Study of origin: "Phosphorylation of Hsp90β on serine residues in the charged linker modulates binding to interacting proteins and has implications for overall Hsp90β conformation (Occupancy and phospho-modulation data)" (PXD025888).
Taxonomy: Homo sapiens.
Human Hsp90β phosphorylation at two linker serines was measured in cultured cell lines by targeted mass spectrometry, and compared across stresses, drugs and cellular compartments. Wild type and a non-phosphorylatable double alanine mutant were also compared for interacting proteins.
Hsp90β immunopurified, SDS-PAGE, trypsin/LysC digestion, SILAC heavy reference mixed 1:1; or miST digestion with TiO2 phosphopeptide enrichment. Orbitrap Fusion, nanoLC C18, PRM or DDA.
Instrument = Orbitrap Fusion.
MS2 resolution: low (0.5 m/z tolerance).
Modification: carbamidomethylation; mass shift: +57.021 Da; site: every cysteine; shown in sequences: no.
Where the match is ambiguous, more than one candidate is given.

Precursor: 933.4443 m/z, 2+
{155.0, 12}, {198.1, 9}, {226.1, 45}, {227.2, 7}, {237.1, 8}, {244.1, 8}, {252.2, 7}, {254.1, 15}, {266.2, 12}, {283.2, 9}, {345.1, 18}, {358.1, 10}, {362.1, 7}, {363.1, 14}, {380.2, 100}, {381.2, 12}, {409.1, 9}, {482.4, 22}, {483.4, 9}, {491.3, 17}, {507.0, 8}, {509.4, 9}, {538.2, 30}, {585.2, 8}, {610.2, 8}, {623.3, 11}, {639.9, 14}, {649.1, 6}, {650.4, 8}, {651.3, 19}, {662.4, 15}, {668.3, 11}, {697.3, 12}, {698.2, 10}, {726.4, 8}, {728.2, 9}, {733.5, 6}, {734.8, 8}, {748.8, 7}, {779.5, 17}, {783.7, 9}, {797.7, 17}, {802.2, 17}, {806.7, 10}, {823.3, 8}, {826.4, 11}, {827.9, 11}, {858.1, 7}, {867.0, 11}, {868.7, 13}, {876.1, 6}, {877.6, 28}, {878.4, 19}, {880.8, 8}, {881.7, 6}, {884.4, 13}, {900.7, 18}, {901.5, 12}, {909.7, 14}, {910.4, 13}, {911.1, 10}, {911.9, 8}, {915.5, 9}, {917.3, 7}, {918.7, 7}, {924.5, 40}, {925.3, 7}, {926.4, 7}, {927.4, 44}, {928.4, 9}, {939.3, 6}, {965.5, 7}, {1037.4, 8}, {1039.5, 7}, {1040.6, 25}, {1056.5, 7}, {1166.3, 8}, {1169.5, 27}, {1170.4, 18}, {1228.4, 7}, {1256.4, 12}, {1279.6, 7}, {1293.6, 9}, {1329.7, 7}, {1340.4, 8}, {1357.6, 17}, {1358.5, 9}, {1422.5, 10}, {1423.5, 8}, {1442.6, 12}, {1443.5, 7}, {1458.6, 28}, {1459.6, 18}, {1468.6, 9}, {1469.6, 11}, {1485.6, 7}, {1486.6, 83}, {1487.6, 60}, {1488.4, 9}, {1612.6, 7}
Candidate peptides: {"SR(+10)PTSEGSDIESTEPQK(+8)": 0.99}
PTMs: a heavy SILAC label on R2 and a heavy SILAC label on K17; Elemental formula: C62[13C]12H122N16[15N]6O33; Calculated mass: 1864.8769 Da; Precursor error: -1.5 ppm; Bond coverage: 10 of 16; Protein match: La-related protein 7 (LARP7, Q4G0J3); Protein positions: 254-270; Residues the ladder does not order: S1-R2, P3-E6, G7-D9
Ions assigned: 155.0 y_1, 226.1 a_2, 237.1 b_2-NH3, 254.1 b_2, 266.2 y_2-NH3, 283.2 y_2, 362.1 y_3-H2O, 363.1 y_3-NH3, 380.2 y_3, 381.2 y_3 iso1, 491.3 y_4-H2O, 509.4 y_4, 585.2 b_11++, 610.2 y_5, 650.4 b_6-H2O, 651.3 b_6-NH3, 668.3 b_6, 697.3 y_6, 826.4 y_7, 910.4 b_9-NH3, 924.5 p-H2O++, 927.4 b_9, 928.4 b_9 iso1, 939.3 y_8, 1037.4 y_9-NH3, 1040.6 b_10, 1169.5 b_11, 1170.4 b_11 iso1, 1228.4 a_12, 1256.4 b_12, 1329.7 a_13, 1340.4 b_13-NH3, 1357.6 b_13, 1358.5 b_13 iso1, 1458.6 a_14, 1468.6 b_14-H2O, 1469.6 b_14-NH3, 1486.6 b_14, 1487.6 b_14 iso1, 1612.6 y_15